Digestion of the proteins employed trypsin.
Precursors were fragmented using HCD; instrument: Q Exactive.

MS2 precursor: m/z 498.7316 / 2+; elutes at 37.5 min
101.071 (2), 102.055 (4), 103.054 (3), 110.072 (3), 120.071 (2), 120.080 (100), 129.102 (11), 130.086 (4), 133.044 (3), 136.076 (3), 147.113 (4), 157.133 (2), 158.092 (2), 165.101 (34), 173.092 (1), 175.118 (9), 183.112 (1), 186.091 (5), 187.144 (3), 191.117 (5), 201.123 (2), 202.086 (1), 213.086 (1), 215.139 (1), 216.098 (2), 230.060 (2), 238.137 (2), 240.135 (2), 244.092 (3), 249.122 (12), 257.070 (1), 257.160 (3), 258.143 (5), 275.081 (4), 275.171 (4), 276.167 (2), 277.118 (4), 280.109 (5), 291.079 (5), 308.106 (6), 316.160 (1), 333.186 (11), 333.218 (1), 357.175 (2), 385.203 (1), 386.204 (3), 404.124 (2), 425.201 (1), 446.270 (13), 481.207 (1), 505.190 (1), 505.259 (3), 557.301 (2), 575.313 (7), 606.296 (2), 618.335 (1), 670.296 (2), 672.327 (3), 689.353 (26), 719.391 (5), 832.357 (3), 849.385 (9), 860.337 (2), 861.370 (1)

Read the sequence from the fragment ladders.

The precursor is at m/z 498.7316, its charge is 2+, and its neutral mass is 995.449 Da.

y ions: C-terminus first, starting mass water plus a proton (19.018):
y1 175.118: +156.100 = R
y2 276.167: +101.049 = T
y3 333.186: +57.019 = G
y4 446.270: +113.084 = L/I
y5 575.313: +129.043 = E
y6 689.353: +114.040 = N
y7 849.385: +160.032 = C(+57.02)
Last y ion to MH+: 147.07 = F

The peptide in the match is FC[Carbamidomethyl]NELGTR, at 995.449 Da by calculation. Note that the steps do not separate L from I.

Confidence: 99%
Labelled peaks:
175.118	y1
276.167	y2
333.186	y3
446.270	y4
575.313	y5
689.353	y6
849.385	y7
425.201	y7(2+)
308.106	b2
158.092	y1-NH3
316.160	y3-NH3
557.301	y5-H2O
672.327	y6-NH3
832.357	y7-NH3
280.109	a2
216.098	int NE-CO
244.092	int NE
275.081	int C[Carbamidomethyl]N
357.175	int NEL
404.124	int C[Carbamidomethyl]NE
102.055	E immonium
120.080	F immonium
133.044	C(cam) immonium